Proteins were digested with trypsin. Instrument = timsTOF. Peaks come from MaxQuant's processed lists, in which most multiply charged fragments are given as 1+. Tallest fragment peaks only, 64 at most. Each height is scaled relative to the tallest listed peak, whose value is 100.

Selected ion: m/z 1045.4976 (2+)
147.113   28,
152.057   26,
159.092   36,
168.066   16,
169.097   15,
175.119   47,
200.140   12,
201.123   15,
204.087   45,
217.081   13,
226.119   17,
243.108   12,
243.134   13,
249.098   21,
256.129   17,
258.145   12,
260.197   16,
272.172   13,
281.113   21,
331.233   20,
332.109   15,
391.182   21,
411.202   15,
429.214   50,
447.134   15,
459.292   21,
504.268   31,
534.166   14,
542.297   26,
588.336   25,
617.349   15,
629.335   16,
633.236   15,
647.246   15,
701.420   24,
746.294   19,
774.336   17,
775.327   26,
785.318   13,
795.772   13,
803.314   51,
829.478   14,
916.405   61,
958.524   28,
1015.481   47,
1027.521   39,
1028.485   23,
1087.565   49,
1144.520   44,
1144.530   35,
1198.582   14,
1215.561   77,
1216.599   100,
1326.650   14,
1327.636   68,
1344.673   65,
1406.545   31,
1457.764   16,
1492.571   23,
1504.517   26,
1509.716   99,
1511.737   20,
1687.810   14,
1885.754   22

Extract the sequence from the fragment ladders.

A neutral mass of 2088.981 Da follows from the precursor at m/z 1045.4976 with charge 2+.

y series | from C-terminus | start H2O + H+ (19.018):
y1 147.113: +128.095 = K
y2 260.197: +113.084 = L/I
y3 331.233: +71.036 = A
y4 459.292: +128.059 = Q
y5 588.336: +129.044 = E
y6 701.420: +113.084 = L/I
y7 829.478: +128.058 = Q
y8 958.524: +129.046 = E
y9 1087.565: +129.041 = E
y10 1216.599: +129.034 = E
y11 1344.673: +128.074 = Q
y12 1457.764: +113.091 = L/I
y14 1687.810: +230.046 = a gap consistent with D + D
Intact peptide (MH+) less the final y ion: 402.18 = a gap, not read here

These steps get as far as {402.18}{230.046}LQEEEQLEQALK, leaving the gaps open. I and L are not distinguished.

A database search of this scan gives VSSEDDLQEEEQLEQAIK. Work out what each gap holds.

402.18 Da is VSSE, whose residues add up to 402.175.
230.046 Da is DD, whose residues add up to 230.054.
Calculated mass 2088.970 Da; observed 2088.981 Da.

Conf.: 90%
Marked peaks: 147.113 y1 +K, 260.197 y2 +I, 331.233 y3 +A, 459.292 y4 +Q, 588.336 y5 +E, 701.420 y6 +L, 829.478 y7 +Q, 958.524 y8 +E, 1087.565 y9 +E, 1216.599 y10 +E, 1344.673 y11 +Q, 1457.764 y12 +L, 1687.810 y14 +DD, 633.236 b6, 1198.582 y10-H2O, 1326.650 y11-H2O, 1327.636 y11-NH3, 169.097 b2-H2O, 256.129 b3-H2O, 332.109 internal-SED, 447.134 internal-SEDD